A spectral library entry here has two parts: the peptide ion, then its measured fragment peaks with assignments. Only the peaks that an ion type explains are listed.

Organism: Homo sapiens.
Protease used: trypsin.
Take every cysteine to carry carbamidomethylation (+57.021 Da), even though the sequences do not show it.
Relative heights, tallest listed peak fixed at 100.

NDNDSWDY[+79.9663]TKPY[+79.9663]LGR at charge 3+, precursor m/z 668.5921
> 230.080:11 [b2]
> 343.156:13 [y5(2+)]
> 457.730:15 [y7(2+)]
> 459.149:15 [b4]
> 460.110:12 [internal DY[+79.9663]T]
> 579.244:23 [y8(2+)]
> 630.579:12 [y14(3+)]
> 636.757:75 [y9(2+)]
> 662.591:16 [p-H2O(3+)]
> 662.909:44 [p-NH3(3+)]
> 685.308:100 [y5]
> 729.789:36 [y10(2+)]
> 773.312:32 [y11(2+)]
> 773.811:45 [y11(2+) isotope]
> 821.822:13 [y12-H2O(2+)]
> 830.827:20 [y12(2+)]
> 887.852:64 [y13(2+)]
> 936.863:13 [y14-NH3(2+)]
> 1254.479:14 [y9-H2O]
Estimated confidence: 99%

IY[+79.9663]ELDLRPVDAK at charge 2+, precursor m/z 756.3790
> 315.167:14 [y3-H2O]
> 486.162:33 [b3]
> 529.301:52 [y5]
> 571.249:16 [a4]
> 578.317:26 [y10(2+)]
> 581.234:12 [b4-H2O]
> 599.253:12 [b4]
> 685.409:22 [y6]
> 707.392:38 [p-H3PO4(2+)]
> 714.269:71 [b5]
> 747.380:16 [p-H2O(2+)]
> 747.866:24 [p-NH3(2+)]
> 798.482:100 [y7]
> 827.362:10 [b6]
> 913.517:30 [y8]
> 983.466:29 [b7]
> 1026.589:17 [y9]
> 1138.613:14 [y10-NH3]
> 1155.632:27 [y10]
> 1294.604:61 [b10]
Estimated confidence: 99%

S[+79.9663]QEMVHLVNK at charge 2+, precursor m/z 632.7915
> 261.151:2 [y2]
> 327.124:3 [b3-H3PO4]
> 360.220:3 [y3]
> 425.105:1 [b3]
> 458.172:5 [b4-H3PO4]
> 481.255:2 [internal MVHL]
> 485.266:1 [y8(2+)]
> 540.284:2 [y9-H2O(2+)]
> 549.289:3 [y9(2+)]
> 557.235:4 [b5-H3PO4]
> 583.803:100 [p-H3PO4(2+)]
> 610.362:9 [y5]
> 655.215:2 [b5]
> 692.410:2 [y6-NH3]
> 709.433:3 [y6]
> 792.275:3 [b6]
> 807.378:2 [b7-H3PO4]
> 808.386:2 [b7-H3PO4 isotope]
> 840.475:7 [y7]
> 905.355:2 [b7]
> 906.455:2 [b8-H3PO4]
> 969.516:3 [y8]
Estimated confidence: 99%

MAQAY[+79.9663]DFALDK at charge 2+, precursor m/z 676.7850
> 331.141:54 [b3]
> 375.218:24 [y3]
> 430.098:18 [internal AY[+79.9663]D]
> 446.259:14 [y4]
> 566.749:26 [y9-H2O(2+)]
> 567.240:45 [y9-NH3(2+)]
> 575.742:84 [y9(2+)]
> 593.322:15 [y5]
> 611.264:27 [y10(2+)]
> 668.269:27 [p-NH3(2+)]
> 708.356:50 [y6]
> 951.384:100 [y7]
> 960.347:15 [b8-H2O]
> 1022.429:20 [y8]
> 1133.454:13 [y9-NH3]
> 1150.471:15 [y9]
> 1221.505:23 [y10]
Estimated confidence: 99%